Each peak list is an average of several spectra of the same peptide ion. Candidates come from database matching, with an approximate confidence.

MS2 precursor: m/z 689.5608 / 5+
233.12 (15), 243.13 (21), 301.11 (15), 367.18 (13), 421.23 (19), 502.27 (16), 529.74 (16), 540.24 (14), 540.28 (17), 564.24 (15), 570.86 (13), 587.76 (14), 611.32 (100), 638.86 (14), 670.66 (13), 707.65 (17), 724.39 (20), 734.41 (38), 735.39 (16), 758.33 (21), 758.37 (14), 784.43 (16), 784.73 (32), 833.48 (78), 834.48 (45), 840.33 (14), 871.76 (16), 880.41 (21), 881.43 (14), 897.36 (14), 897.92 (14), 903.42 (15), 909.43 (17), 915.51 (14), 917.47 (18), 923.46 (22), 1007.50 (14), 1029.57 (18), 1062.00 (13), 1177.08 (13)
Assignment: LLLHEQVPYPVYFALHDDNLDNLLADIHR [90%]
Modified residues: none; Backbone bonds with an ion: 8 of 28; Order taken from the database: L1-Q6, P8-Y9, P10-F13, A14-L23, I27-R29
Peak labels: 540.28 is y4, 611.32 is y5, 724.39 is y6, 923.46 is y16 2+, 784.73 is y20 3+, 734.41 is b6, 833.48 is b7, 1007.50 is b26 3+, 735.39 is b6 isotope, 834.48 is b7 isotope

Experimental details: The sample analysed here came from Zea mays. The method of fragmentation was CID. MS2 resolution: low (0.5 m/z tolerance).